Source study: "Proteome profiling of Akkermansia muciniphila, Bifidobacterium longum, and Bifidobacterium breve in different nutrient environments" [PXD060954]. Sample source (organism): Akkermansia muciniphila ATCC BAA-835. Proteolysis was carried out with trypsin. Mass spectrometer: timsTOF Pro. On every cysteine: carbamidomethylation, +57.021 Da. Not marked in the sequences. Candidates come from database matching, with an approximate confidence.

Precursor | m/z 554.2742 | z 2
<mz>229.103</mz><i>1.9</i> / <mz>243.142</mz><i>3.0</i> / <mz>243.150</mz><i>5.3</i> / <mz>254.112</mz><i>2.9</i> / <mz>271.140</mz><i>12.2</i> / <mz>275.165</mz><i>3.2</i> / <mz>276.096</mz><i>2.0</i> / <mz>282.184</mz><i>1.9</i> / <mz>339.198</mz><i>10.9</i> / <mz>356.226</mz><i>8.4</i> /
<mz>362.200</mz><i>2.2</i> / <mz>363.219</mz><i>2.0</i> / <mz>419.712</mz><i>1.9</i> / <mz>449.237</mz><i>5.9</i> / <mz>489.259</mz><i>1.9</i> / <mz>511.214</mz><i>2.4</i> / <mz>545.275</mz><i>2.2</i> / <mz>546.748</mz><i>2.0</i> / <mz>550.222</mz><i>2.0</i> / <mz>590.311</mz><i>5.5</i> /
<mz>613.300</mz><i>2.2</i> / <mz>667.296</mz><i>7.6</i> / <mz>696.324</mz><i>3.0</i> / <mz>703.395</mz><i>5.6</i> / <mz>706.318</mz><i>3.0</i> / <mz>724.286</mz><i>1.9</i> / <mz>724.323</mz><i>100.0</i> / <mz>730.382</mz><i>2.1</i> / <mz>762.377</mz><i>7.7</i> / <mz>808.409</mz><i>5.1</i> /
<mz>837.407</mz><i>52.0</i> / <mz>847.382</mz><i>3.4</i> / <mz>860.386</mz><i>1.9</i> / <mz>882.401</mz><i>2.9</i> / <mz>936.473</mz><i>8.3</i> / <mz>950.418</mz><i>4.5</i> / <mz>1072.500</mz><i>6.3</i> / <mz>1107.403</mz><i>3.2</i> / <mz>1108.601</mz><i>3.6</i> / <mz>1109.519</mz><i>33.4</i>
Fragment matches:
mz,ion
362.20,y4
449.24,y5
667.30,y6
724.32,y7
837.41,y8
936.47,y9
271.14,b3
706.32,y7-H2O
254.11,b3-NH3
243.14,a3
545.28,precursor-H2O++
276.10,int(GW[Dioxidation])
Leading candidate: GNVIGW[Dioxidation]SSAGK
Certainty: 90%
Alternative assignments: none
Mods: dioxidation on W6 | Elemental formula: C47H74N14O17 | Cleavages seen: 6 of 10 | Protein: Small ribosomal subunit protein uS11 (rpsK, B2UNG4) | Neutral mass: 1106.534 Da